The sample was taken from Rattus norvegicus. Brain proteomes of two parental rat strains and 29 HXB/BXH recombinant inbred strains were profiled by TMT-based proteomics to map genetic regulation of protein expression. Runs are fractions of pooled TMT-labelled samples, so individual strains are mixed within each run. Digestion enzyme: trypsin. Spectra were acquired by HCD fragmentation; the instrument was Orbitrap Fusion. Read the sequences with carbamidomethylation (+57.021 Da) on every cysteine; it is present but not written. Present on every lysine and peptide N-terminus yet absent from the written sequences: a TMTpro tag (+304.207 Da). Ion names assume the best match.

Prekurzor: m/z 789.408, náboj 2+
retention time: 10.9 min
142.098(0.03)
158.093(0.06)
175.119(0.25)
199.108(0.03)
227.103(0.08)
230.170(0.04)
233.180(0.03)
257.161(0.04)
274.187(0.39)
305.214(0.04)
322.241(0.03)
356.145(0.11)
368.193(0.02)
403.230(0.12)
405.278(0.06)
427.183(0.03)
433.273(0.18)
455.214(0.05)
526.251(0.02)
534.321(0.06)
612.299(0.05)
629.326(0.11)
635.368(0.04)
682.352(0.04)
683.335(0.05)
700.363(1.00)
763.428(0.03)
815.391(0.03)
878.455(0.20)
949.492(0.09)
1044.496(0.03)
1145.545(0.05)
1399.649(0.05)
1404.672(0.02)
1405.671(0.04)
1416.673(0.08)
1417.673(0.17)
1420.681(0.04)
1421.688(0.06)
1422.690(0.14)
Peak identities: 175.119 y1 | 274.187 y2 | 403.230 y3 | 629.326 y5 | 700.363 y6 | 815.391 y7 | 1044.496 y9 | 1145.545 y10 | 433.273 b1 | 534.321 b2 | 635.368 b3 | 763.428 b4 | 878.455 b5 | 949.492 b6 | 158.093 y1-NH3 | 257.161 y2-NH3 | 612.299 y5-NH3 | 682.352 y6-H2O | 683.335 y6-NH3 | 405.278 a1 | 199.108 PE-CO internal | 227.103 PE internal | 356.145 PEE internal | 427.183 APEE internal | 455.214 PEEV internal | 305.214 whole tag
Candidates:
* QTTQDAPEEVR, probability 99%
Modifications: only the fixed ones; Intensity explained: 81%; Bond coverage: 9 of 10; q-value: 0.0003; Source protein: Spliceosome-associated protein CWC15 homolog (Cwc15, Q5BJP2)